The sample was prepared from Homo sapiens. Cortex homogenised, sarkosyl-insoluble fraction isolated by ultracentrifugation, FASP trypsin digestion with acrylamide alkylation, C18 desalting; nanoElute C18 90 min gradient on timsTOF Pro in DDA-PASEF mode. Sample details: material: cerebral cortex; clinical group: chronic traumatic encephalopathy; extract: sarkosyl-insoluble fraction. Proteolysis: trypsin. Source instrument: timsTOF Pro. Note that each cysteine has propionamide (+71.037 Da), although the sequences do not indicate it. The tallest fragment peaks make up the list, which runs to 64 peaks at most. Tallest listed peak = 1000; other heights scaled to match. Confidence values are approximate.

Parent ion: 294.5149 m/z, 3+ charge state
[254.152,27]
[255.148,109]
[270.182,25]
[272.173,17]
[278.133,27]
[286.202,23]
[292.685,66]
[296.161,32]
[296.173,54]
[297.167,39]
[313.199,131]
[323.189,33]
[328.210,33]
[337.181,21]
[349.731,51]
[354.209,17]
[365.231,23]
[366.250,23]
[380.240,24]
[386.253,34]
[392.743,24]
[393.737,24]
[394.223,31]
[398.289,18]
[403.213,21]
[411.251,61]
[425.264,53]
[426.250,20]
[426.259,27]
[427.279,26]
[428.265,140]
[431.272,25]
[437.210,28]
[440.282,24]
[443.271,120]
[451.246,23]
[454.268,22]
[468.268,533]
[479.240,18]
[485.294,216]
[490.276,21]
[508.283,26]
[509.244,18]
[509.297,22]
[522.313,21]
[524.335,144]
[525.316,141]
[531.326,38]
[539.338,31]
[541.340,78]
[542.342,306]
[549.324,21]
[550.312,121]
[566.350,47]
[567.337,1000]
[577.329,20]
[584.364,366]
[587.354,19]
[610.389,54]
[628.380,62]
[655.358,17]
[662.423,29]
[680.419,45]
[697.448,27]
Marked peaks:
m/z 272.173: y2
m/z 485.294: y4
m/z 584.364: y5
m/z 292.685: y5 2+
m/z 697.448: y6
m/z 392.743: y7 2+
m/z 454.268: b5
m/z 354.209: b7 2+
m/z 255.148: y2-NH3
m/z 411.251: y3-NH3
m/z 468.268: y4-NH3
m/z 567.337: y5-NH3
m/z 680.419: y6-NH3
m/z 270.182: a3
m/z 313.199: int. VGR
Assignment: PSIVGRPR
Confidence: 99%
Other possibilities: none close
Formula: C38H68N14O10
Monoisotopic mass: 880.5243 Da
Share of listed intensity explained: 54%
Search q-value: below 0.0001
Specificity: one end was not made by the enzyme
Order not shown by the fragments: none